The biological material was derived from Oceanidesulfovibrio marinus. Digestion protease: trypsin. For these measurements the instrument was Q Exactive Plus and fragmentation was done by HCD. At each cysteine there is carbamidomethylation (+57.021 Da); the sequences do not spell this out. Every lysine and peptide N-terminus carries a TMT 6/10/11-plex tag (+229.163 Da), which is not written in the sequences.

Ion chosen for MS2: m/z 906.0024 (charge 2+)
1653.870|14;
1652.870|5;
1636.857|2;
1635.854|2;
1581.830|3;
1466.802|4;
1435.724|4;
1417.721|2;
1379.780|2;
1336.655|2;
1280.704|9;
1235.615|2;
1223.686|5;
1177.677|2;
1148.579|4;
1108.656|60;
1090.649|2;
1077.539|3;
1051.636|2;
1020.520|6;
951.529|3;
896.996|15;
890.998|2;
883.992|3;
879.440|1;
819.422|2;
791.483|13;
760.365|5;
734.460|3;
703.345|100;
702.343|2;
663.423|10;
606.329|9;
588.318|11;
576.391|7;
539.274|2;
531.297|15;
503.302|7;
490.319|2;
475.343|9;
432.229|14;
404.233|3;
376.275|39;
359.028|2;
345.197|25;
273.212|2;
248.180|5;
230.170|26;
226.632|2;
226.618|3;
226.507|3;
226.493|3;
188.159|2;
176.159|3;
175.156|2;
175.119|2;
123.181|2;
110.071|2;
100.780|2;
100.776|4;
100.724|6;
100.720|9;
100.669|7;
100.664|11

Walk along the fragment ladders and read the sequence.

Precursor: m/z 906.0024; charge: 2+; neutral mass: 1809.990 Da.

y ladder, read from the C-terminal end, beginning with water plus a proton (19.018):
y1 376.275: +357.257 = K(+229.16)
y2 475.343: +99.068 = V
y3 576.391: +101.048 = T
y4 663.423: +87.032 = S
y5 734.460: +71.037 = A
y6 791.483: +57.023 = G
y8 1051.636: +260.153 = a gap (could be F + L/I, in either order)
y9 1108.656: +57.020 = G
y10 1223.686: +115.030 = a mass that would fit D
y11 1280.704: +57.018 = G
y12 1379.780: +99.076 = V
y13 1466.802: +87.022 = S
Subtracting the last y ion from MH+: 344.20 = D with the terminal +229.16

Take a proton (1.007) as the start and read the b series from the N-terminus:
b1 345.197: +344.190 = D with the terminal +229.16
b2 432.229: +87.032 = S
b3 531.297: +99.068 = V
b4 588.318: +57.021 = G
b5 703.345: +115.027 = a mass that would fit D
b6 760.365: +57.020 = G
b8 1020.520: +260.155 = a gap (could be F + L/I, in either order)
b9 1077.539: +57.019 = G
b10 1148.579: +71.040 = A
b11 1235.615: +87.036 = S
b12 1336.655: +101.040 = T
b13 1435.724: +99.069 = V
Taking water and the last b ion from MH+ leaves 357.26 = K(+229.16)

Together the steps give DSVG[115.027 Da]G[260.155 Da]GASTVK, with each open stretch written as its mass.

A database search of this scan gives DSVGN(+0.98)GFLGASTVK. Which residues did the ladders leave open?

Gap 115.027 -> N(+0.98) (115.027)
Gap 260.155 -> FL (260.152)
The peptide's calculated mass is 1809.988 Da.

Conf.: 0.99
Interpreted peaks: 703.345 is b_5 | 1108.656 is y_9 | 376.275 is y_1 | 230.170 is whole tag | 345.197 is b_1 | 531.297 is b_3 | 896.996 is prec-H2O++ | 432.229 is b_2 | 791.483 is y_6 | 588.318 is b_4 | 663.423 is y_4 | 1280.704 is y_11 | 475.343 is y_2 | 576.391 is y_3 | 503.302 is a_3 | 1020.520 is b_8 | 1223.686 is y_10 | 760.365 is b_6 | 1466.802 is y_13 | 1435.724 is b_13 | 1148.579 is b_10 | 734.460 is y_5 | 1077.539 is b_9 | 404.233 is a_2 | 1379.780 is y_12 | 1051.636 is y_8 | 1235.615 is b_11 | 1336.655 is b_12 | 1090.649 is y_9-H2O | 1417.721 is b_13-H2O